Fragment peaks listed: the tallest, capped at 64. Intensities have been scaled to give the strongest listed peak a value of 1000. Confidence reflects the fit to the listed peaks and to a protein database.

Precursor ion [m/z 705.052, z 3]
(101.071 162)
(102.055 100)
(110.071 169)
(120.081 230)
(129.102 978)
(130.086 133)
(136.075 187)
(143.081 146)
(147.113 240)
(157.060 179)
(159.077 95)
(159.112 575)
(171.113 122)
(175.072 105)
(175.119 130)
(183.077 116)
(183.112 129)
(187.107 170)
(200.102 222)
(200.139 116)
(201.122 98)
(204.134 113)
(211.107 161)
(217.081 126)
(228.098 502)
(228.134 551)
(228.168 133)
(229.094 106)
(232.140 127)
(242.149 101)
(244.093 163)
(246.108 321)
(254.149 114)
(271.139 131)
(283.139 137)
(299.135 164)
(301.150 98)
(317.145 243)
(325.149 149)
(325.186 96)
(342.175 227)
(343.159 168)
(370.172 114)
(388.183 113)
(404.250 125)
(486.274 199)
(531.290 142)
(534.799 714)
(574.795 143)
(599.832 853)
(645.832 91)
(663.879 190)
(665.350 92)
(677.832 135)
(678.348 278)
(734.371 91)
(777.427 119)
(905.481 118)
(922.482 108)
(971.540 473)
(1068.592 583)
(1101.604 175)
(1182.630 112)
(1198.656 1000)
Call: SSAAAQATVKPPVQVFGLEGR
P(correct): 0.99
Modified residues: none
Monoisotopic mass: 2112.1328 Da
Cleavages seen: 12 of 20
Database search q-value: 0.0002
Protein: ATP synthase subunit O, mitochondrial (ATPsynO, Q24439)
Protein's organism: Drosophila melanogaster
Peptide ends: one end was not made by the enzyme
Order not fixed by the main ion series: Q6-V9, P12-V13, V15-F16, G17-E19
Fragment matches: 101.07 -> imm. Q | 102.06 -> imm. E | 120.08 -> imm. F | 157.06 -> b2-H2O | 175.07 -> b2 | 175.12 -> y1 | 228.10 -> b3-H2O | 232.14 -> y2 | 246.11 -> b3 | 271.14 -> int AAQ | 283.14 -> int QAT-H2O | 299.14 -> b4-H2O | 301.15 -> int QAT | 317.15 -> b4 | 325.19 -> int PVQ | 342.18 -> int AAAQ | 370.17 -> b5-H2O | 388.18 -> b5 | 531.29 -> y5 | 599.83 -> y11^2 | 663.88 -> y12^2 | 777.43 -> y7 | 905.48 -> y8 | 1101.60 -> y10 | 1198.66 -> y11

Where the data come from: The sample derives from Drosophila melanogaster. The proteins underwent trypsin digestion. Run on Q Exactive, fragmented with HCD.